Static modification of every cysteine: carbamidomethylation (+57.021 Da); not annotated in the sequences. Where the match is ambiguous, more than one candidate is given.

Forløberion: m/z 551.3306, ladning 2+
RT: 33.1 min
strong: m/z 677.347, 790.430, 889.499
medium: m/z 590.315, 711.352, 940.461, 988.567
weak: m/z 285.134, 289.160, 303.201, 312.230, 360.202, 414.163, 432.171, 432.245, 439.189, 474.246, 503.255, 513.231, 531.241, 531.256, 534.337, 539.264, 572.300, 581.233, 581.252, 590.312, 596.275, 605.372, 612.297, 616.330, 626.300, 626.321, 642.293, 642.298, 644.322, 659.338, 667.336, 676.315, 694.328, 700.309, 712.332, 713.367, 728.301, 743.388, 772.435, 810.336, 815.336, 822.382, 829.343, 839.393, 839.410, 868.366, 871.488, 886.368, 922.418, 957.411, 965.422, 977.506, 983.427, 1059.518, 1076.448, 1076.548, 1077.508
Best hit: IVVLSGTEGVK - 0.99
Mods: none
Formula: C49H88N12O16
Theoretical neutral mass: 1100.6441 Da
Precursor mass error: +2.3 ppm
Explained intensity: 57%
Cleavages seen: 7 of 10
Ions assigned: 303.201 -> y(3) | 312.230 -> b(3) | 432.245 -> y(4) | 572.300 -> y(6)-H2O | 590.315 -> y(6) | 659.338 -> y(7)-H2O | 677.347 -> y(7) | 790.430 -> y(8) | 871.488 -> y(9)-H2O | 889.499 -> y(9) | 988.567 -> y(10)

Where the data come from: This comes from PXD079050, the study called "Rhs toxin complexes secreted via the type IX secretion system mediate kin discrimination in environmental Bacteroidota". Derived from Chryseobacterium nematophagum. Sample conditions: material: culture supernatant (secreted proteins); time: overnight culture; extract: TCA precipitation. Proteolytic enzyme: trypsin. Data were collected on timsTOF HT.